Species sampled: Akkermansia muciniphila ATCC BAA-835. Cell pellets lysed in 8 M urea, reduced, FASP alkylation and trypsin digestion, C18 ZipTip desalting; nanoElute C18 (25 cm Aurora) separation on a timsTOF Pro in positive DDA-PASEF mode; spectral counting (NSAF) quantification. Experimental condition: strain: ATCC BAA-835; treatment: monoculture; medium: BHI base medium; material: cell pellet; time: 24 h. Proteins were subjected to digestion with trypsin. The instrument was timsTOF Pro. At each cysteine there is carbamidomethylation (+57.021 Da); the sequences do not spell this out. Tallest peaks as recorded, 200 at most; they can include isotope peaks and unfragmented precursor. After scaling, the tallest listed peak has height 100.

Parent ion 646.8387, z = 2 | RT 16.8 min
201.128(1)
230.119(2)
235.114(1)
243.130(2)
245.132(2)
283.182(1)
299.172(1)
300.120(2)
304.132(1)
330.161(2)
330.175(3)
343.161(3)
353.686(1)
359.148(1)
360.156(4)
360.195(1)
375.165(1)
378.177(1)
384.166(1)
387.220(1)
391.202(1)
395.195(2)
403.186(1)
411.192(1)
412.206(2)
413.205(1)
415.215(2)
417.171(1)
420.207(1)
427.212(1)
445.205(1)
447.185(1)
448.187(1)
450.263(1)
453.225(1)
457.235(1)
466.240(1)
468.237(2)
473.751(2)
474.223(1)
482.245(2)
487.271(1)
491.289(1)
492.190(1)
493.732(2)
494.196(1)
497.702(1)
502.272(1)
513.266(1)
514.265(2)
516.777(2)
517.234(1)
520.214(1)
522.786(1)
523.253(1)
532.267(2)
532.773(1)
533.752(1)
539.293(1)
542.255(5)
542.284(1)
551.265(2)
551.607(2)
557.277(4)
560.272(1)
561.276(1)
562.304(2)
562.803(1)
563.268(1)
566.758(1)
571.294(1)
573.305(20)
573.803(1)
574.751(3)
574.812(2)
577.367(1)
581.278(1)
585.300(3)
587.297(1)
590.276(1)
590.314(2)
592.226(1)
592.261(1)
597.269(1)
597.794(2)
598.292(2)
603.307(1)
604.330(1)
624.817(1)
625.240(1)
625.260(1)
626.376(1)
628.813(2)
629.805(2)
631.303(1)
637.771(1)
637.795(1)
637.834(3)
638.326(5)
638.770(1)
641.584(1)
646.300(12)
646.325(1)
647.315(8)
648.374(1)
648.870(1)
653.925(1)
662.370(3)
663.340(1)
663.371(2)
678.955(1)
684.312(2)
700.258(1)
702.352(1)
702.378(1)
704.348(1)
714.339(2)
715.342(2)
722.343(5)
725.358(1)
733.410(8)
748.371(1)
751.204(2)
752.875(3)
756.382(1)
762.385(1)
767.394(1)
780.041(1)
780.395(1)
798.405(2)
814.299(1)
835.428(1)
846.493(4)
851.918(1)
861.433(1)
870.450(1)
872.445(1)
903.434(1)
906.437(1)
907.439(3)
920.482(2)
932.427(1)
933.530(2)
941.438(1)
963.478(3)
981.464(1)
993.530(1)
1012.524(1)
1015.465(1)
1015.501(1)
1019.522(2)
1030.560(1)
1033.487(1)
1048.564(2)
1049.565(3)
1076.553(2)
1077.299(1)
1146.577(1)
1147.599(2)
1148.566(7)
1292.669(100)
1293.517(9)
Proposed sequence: FPDSIATAETLK, probability 99%
Calculated monoisotopic mass: 1291.6660 Da | Precursor error: -2.4 ppm | Intensity explained: 43% | Bond coverage: 9 of 11 | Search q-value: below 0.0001 | Protein: Oligopeptide transporter, OPT superfamily (Amuc_1222, B2URG2) | Protein's organism: Akkermansia muciniphila
Explained peaks: b2 at 245.132, b3 at 360.156, b4 at 447.185, b5-H2O at 542.255, b5 at 560.272, y11²⁺ at 573.305, y11²⁺ M+1 at 573.803, b6 at 631.303, prec-H2O²⁺ at 637.834, prec-NH3²⁺ at 638.326, y6 at 662.370, y6 M+1 at 663.371, b7-H2O at 714.339, b7-H2O M+1 at 715.342, y7 at 733.410, y8 at 846.493, b9 at 932.427, y9 at 933.530, b10-H2O at 1015.465, y10-H2O at 1030.560, b10 at 1033.487, y10 at 1048.564, b11 at 1146.577, prec at 1292.669